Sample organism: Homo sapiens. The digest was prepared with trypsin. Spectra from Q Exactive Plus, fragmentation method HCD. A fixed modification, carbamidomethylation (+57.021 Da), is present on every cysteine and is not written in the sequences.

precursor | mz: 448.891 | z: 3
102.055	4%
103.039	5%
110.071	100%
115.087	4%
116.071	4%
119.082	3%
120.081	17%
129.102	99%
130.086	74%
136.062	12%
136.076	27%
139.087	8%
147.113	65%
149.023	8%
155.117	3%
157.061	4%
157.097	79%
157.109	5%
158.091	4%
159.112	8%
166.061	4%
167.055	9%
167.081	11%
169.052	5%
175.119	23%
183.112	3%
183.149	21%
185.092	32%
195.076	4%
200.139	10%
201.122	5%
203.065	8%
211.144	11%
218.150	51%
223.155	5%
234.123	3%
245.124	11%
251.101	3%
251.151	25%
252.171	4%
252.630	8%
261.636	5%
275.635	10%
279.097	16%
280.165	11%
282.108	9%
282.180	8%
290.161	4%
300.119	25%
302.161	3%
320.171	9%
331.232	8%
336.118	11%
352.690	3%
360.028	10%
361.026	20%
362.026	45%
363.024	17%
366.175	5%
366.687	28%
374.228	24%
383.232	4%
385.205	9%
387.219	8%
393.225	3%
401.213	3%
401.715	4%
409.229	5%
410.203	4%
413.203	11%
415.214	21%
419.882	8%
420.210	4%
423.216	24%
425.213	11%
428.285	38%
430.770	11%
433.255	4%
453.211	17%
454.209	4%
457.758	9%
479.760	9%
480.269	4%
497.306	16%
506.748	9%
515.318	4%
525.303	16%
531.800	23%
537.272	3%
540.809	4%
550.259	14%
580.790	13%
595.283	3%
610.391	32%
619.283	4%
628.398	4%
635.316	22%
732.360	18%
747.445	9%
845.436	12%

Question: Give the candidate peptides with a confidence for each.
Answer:
1. SPSDLHIS[+79.9663]PLAK (prob. 0.99)

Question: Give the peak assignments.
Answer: 110.071 imm H, 129.102 y1-H2O, 157.097 a2, 130.086 y1-NH3, 147.113 y1, 218.150 y2, 428.285 y4, 610.391 y6-H3PO4, 185.092 b2, 366.687 b7-H2O²⁺, 251.151 LH internal, 300.119 PSD internal, 374.228 y7-H3PO4²⁺, 423.216 y7²⁺, 531.800 y10-H3PO4²⁺, 183.149 PL-CO internal, 732.360 b7-H2O, 453.211 SDLH internal, 497.306 y5-H3PO4, 550.259 PSDLH internal, 580.790 y10²⁺, 845.436 y7, 167.081 b2-H2O, 413.203 PSDL internal, 211.144 PL internal, 430.770 y8-H3PO4²⁺, 200.139 y2-H2O, 282.108 PSD-H2O internal, 479.760 y8²⁺, 747.445 y7-H3PO4, 282.180 PLA internal, 203.065 SD internal, 331.232 y3, 419.882 y11³⁺, 201.122 y2-NH3, 366.175 DLH internal, 223.155 LH-CO internal, 619.283 b6-H2O, 410.203 b8-H3PO4²⁺, 537.272 y9²⁺, 595.283 y5